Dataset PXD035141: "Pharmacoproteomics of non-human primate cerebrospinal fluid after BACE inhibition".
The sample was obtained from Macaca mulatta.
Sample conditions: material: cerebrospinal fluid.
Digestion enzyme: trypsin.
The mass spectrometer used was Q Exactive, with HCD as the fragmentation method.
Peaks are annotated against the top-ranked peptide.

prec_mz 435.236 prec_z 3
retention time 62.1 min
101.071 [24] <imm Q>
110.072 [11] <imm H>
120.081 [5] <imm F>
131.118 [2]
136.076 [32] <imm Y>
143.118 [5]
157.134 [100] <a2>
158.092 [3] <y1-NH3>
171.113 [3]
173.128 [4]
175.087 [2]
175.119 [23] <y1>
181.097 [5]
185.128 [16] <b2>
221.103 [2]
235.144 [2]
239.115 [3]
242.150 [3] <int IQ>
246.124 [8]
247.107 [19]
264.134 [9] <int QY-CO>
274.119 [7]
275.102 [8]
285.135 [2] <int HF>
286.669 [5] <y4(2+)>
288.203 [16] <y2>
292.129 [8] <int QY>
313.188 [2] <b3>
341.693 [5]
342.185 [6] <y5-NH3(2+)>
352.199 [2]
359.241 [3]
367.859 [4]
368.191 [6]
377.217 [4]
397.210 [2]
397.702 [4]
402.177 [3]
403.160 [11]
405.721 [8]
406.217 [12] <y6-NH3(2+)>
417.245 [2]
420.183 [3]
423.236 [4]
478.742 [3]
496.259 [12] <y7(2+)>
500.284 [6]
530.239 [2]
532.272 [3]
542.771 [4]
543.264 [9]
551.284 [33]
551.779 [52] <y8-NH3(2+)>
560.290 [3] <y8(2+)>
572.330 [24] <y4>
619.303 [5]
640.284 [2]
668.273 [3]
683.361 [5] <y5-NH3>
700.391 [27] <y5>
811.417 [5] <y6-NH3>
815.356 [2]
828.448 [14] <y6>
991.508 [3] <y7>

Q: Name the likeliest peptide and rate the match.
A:
1. AIQYQQHFLR [confident, 99%]

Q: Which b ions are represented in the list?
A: b2 and b3.